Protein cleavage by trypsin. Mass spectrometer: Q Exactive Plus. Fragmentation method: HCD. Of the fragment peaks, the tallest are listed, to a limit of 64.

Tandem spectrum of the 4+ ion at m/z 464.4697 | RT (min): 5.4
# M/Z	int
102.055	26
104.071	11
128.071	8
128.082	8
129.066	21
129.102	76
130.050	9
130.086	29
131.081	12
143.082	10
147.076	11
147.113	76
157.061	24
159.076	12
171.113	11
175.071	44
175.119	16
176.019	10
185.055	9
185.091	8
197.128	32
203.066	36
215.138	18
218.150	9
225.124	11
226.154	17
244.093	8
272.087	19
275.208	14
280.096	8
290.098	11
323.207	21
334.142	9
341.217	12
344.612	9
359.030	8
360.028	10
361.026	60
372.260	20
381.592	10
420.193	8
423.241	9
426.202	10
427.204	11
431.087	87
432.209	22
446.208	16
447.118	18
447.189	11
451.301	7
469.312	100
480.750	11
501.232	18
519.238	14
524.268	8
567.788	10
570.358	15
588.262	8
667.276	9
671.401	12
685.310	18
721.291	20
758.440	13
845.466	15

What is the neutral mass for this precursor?
It is 1853.850 Da, since (m/z − 1.00728) × 4 gives that value.

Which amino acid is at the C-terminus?
It is lysine (K).

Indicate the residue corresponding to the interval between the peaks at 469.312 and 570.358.
The residue mass of threonine (T) is 101.048, which matches the gap of 101.046.

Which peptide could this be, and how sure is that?
KSSESSDSSDSSTTPPKK
Reliability: 99%

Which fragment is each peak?
ion	m/z
immonium E	102.055
y1-H2O	129.102
y1-NH3	130.086
b3-H2O^2	143.082
y1	147.113
internal SSD-H2O	272.087
y2	275.208
internal SSD	290.098
internal PPK	323.207
y3	372.260
y8^2	423.241
b4	432.209
y13^3	446.208
y4-H2O	451.301
y4	469.312
y9^2	480.750
b5-H2O	501.232
b5	519.238
y10^2	524.268
y11^2	567.788
y5	570.358
b6-H2O	588.262
y6	671.401
b7	721.291
y7	758.440
y8	845.466

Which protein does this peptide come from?
Thioesterase domain-containing protein (Mp_3g24310, A0AAF6B4A4), residues 215 to 232; the same sequence is also encoded elsewhere (other genes: 1).